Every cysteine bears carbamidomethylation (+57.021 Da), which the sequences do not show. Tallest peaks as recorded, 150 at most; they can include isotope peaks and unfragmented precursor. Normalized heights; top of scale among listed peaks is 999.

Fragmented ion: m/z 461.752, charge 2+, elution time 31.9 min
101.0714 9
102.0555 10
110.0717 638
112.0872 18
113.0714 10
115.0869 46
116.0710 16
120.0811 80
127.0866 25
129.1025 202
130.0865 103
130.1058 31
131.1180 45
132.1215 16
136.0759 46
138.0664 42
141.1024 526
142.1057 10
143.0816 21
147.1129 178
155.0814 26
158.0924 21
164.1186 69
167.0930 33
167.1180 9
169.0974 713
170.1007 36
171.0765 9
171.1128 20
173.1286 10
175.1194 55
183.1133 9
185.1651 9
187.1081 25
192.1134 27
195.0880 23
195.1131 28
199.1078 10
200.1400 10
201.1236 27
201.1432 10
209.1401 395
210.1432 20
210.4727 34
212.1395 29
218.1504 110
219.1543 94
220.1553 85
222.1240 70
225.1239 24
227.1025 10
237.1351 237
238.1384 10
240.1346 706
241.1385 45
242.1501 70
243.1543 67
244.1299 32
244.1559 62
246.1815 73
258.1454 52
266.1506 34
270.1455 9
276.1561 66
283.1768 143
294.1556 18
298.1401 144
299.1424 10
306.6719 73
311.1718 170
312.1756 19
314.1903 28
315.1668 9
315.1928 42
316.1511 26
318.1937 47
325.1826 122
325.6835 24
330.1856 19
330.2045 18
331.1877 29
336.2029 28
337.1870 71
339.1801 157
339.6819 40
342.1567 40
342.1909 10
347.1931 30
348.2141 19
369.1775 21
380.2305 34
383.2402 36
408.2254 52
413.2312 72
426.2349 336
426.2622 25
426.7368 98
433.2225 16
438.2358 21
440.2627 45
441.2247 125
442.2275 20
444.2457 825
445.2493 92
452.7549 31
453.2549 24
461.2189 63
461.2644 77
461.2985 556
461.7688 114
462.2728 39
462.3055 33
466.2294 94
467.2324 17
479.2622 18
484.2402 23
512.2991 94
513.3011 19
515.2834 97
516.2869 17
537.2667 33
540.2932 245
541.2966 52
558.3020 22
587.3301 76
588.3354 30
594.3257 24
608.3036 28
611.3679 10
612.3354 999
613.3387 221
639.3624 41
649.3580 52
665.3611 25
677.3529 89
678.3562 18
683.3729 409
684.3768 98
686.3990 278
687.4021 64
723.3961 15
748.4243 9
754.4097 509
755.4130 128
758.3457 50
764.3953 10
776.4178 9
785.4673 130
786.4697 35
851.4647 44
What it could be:
1. APAAPAPAEK (prob. 90%)
Modifications: none | Cleavages seen: 9 of 9 | Protein: Histone H1.4 (H1-4, P10412) | Organism: Homo sapiens | Residues the ladder does not order: none
Interpreted peaks:
147.11  y1
276.16  y2
347.19  y3
444.25  y4
515.28  y5
258.15  y5++
612.34  y6
306.67  y6++
683.37  y7
342.19  y7++
754.41  y8
851.46  y9
426.23  y9++
169.10  b2
240.13  b3
311.17  b4
408.23  b5
479.26  b6
129.10  y1-H2O
130.09  y1-NH3
594.33  y6-H2O
665.36  y7-H2O
222.12  b3-H2O
558.30  b7-H2O
141.10  a2
212.14  a3
283.18  a4
380.23  a5
115.09  AA-CO internal
143.08  AA internal
266.15  PAP internal
298.14  PAE internal
337.19  PAAP internal
369.18  APAE internal
466.23  PAPAE internal
102.06  E immonium
130.11  y1-H2O M+1
142.11  a2 M+1
170.10  b2 M+1
241.14  b3 M+1
299.14  PAE internal M+1
312.18  b4 M+1
426.74  y9++ M+1
445.25  y4 M+1
467.23  PAPAE internal M+1
516.29  y5 M+1
613.34  y6 M+1
684.38  y7 M+1
755.41  y8 M+1

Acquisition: The sample analysed here came from Homo sapiens. Sample conditions: material: stimulated saliva; extract: LysC and trypsin digest; method: nano-LC C18 reversed phase, Q Exactive HF, top12 DDA HCD. These are HCD spectra.